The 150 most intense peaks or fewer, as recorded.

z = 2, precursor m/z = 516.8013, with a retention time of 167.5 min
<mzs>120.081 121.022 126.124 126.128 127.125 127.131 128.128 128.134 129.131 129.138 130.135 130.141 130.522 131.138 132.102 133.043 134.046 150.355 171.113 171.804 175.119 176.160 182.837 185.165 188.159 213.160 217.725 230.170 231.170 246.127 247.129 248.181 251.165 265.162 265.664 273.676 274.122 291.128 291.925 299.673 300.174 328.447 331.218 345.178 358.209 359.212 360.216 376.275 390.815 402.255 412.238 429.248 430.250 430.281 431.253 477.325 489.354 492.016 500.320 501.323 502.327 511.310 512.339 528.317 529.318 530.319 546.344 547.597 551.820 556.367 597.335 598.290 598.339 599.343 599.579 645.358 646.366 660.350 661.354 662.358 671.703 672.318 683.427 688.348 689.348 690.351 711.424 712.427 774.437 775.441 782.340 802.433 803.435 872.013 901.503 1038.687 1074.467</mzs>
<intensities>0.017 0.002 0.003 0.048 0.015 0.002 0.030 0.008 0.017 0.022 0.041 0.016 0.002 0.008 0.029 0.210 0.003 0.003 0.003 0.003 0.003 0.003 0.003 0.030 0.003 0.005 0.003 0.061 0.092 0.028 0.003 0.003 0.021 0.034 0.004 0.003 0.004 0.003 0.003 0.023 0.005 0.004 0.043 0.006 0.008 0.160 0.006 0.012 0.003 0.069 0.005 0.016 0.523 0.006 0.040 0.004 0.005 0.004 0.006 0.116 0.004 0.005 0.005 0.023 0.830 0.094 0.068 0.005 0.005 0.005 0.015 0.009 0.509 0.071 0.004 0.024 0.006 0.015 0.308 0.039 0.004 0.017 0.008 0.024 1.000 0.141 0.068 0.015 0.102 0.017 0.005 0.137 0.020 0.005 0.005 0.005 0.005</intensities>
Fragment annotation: {"132.102": "y1", "231.170": "y2", "359.212": "b1", "430.250": "b2", "529.318": "b3", "689.348": "b4", "802.433": "b5", "901.503": "b6", "213.160": "y2-H2O", "412.238": "b2-H2O", "511.310": "b3-H2O", "331.218": "a1", "402.255": "a2", "501.323": "a3", "661.354": "a4", "774.437": "a5", "171.113": "internal AV", "246.127": "internal C(+57.02)I-CO", "274.122": "internal C(+57.02)I", "133.043": "C(cam) immonium", "230.170": "cleaved tag", "126.124": "reporter ion", "126.128": "reporter ion", "127.125": "reporter ion", "127.131": "reporter ion", "128.128": "reporter ion", "128.134": "reporter ion", "129.131": "reporter ion", "129.138": "reporter ion", "130.135": "reporter ion", "130.141": "reporter ion", "131.138": "reporter ion", "134.046": "C(cam) immonium isotope", "247.129": "internal C(+57.02)I-CO isotope", "360.216": "b1 isotope", "431.253": "b2 isotope", "502.327": "a3 isotope", "530.319": "b3 isotope", "662.358": "a4 isotope", "690.351": "b4 isotope", "775.441": "a5 isotope", "803.435": "b5 isotope"}
Putative peptide: (+229.16)-EAVC(+57.02)IVL (99%)
Modified residues: a TMT 6/10/11-plex tag on the N-terminus and carbamidomethylation on C4 | Calculated monoisotopic mass: 1031.5888 Da | Mass error: -0.7 ppm | Protein's organism: Homo sapiens | Residues whose order the peaks leave open: none

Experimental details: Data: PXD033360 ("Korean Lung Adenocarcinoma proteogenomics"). The sample material stems from Homo sapiens. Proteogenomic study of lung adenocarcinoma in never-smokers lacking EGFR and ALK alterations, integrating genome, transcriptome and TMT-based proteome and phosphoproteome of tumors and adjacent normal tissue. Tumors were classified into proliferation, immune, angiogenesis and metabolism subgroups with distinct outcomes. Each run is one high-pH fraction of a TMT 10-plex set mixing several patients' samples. enzyme=trypsin. For these measurements the instrument was Q Exactive and fragmentation was done by HCD.